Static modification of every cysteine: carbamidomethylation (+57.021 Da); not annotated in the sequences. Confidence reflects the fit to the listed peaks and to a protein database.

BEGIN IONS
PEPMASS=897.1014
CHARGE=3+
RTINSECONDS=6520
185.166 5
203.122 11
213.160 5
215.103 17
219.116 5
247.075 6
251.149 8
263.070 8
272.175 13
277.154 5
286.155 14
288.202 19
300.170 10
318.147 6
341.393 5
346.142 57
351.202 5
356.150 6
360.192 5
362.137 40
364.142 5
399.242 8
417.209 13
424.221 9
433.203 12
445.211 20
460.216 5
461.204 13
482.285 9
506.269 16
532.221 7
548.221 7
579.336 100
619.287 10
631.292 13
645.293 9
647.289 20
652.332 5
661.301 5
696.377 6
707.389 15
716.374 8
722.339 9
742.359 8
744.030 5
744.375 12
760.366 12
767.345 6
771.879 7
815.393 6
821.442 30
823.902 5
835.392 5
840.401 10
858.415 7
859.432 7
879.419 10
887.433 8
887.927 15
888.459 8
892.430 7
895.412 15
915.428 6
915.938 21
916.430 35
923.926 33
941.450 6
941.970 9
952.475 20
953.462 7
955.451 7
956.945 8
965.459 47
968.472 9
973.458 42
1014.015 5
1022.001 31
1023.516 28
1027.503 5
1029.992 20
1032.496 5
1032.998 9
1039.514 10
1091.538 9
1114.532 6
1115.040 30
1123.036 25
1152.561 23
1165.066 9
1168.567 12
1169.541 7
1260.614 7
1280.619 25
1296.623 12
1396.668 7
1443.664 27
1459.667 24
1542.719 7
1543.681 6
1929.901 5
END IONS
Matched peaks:
288.20 → y2 +LR
482.29 → y4 +GH
579.34 → y5 +P
707.39 → y6 +Q
821.44 → y7 +N
952.48 → y8 +M
1023.52 → y9 +A
1152.56 → y10 +E
887.43 → y16^2+
915.94 → y17^2+ +G
215.10 → b2 +VD
362.14 → b3 +M(+15.99)
461.20 → b4 +V
647.29 → b5 +W
760.37 → b6 +I
859.43 → b7 +V
742.36 → b6-18
619.29 → a5
887.93 → y16^2+ iso1
First choice: VDM(+15.99)VWIVGGSSVYKEAMNQPGHLR
Probability: 90%
Modifications: oxidation on M3
Formula: C118H185N33O35S2
Backbone bonds with an ion: 15 of 23
Measured neutral mass: 2688.282 Da
Order taken from the database: V1-D2, G9-K14, G21-H22, L23-R24

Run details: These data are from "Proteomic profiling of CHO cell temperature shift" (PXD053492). Sampled organism(s): Cricetulus griseus. Protease: trypsin. Peptides were fragmented with HCD and the spectra were recorded on Orbitrap Eclipse.